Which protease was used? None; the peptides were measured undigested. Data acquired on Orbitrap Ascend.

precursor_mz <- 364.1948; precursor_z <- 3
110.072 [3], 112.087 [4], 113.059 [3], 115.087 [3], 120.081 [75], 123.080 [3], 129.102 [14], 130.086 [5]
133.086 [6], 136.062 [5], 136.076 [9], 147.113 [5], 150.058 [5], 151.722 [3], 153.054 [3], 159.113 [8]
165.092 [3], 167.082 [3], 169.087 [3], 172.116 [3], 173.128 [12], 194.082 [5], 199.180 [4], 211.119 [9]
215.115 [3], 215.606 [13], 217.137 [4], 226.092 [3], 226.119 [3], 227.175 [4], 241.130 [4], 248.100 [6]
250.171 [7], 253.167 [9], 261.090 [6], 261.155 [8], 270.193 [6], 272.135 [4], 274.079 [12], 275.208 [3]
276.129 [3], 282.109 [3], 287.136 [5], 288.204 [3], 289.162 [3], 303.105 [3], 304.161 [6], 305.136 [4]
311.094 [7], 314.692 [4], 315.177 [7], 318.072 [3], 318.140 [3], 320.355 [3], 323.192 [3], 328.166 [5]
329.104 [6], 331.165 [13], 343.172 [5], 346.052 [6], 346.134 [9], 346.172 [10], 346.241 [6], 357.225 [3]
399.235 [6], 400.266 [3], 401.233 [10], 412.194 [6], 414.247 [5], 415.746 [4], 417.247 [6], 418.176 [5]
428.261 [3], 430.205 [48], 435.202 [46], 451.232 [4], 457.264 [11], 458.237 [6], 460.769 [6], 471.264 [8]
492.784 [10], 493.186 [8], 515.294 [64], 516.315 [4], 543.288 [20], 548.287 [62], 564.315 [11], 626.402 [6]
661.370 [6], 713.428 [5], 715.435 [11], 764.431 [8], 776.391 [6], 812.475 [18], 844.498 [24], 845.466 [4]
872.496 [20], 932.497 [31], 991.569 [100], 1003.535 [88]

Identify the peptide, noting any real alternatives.
SARDLLREM
Estimated probability: 99%
Runners-up: none

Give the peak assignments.
imm R-17 (112.087) | y_1 (150.058) | b_4(2+) (215.606) | y_2-18 (261.090) | b_3 (315.177) | internal ARD (343.172) | internal LRE (399.235) | b_4-18 (412.194) | y_3-17 (418.176) | b_4 (430.205) | y_3 (435.202) | y_7-17(2+) (458.237) | b_8(2+) (471.264) | a_5 (515.294) | b_5 (543.288) | y_4 (548.287) | y_5 (661.370) | y_6 (776.391) | b_7 (812.475) | y_7 (932.497) | y_8 (1003.535)

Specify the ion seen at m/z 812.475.
The peak at m/z 812.475 comes from b_7, that is, the first 7 residues (SARDLLR), charge 1+.